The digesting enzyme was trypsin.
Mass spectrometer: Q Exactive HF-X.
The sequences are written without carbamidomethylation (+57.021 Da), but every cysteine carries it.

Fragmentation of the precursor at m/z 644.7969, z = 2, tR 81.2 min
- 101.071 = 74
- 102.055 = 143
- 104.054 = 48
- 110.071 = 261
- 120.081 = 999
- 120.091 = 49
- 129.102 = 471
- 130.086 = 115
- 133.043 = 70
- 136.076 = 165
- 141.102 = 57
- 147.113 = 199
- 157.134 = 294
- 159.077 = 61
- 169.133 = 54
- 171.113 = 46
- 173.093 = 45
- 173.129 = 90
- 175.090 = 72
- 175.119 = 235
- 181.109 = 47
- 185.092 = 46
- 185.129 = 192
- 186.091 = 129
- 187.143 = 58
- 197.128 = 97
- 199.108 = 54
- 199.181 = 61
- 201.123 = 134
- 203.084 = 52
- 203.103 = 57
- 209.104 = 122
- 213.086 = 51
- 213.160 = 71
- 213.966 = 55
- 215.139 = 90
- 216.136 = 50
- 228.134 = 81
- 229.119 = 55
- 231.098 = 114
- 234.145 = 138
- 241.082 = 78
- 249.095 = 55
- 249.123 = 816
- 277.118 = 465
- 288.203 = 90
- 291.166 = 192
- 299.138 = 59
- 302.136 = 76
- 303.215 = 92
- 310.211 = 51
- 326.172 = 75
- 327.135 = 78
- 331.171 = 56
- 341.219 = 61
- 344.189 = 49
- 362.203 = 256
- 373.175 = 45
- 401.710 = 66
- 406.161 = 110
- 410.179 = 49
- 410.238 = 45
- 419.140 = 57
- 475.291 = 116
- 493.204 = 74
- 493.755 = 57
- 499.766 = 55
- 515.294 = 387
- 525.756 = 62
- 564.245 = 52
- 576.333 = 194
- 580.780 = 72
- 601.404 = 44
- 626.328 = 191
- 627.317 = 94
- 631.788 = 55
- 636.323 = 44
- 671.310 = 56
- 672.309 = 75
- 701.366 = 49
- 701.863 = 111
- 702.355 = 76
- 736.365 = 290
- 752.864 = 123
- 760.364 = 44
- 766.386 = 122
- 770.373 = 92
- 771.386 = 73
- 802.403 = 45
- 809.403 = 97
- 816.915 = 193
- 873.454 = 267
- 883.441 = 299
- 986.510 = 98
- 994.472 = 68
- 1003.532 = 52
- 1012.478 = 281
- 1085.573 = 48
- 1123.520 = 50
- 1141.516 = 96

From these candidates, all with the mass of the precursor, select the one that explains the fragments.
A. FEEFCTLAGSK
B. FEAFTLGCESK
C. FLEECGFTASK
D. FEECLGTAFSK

FEEFCTLAGSK, option A.

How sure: high, 99%
Peak identities:
- 120.081: Imm-F
- 249.123: a2
- 129.102: y1-H2O
- 277.118: b2
- 883.441: y8
- 736.365: y7
- 1012.478: y9
- 362.203: y4
- 147.113: y1
- 576.333: y6
- 291.166: y3
- 102.055: Imm-E
- 234.145: y2
- 475.291: y5
- 130.086: y1-NH3
- 406.161: b3
- 1141.516: y10
- 133.043: Imm-C(cam)
- 994.472: y9-H2O
- 216.136: y2-H2O
- 1123.520: y10-H2O
- 344.189: y4-H2O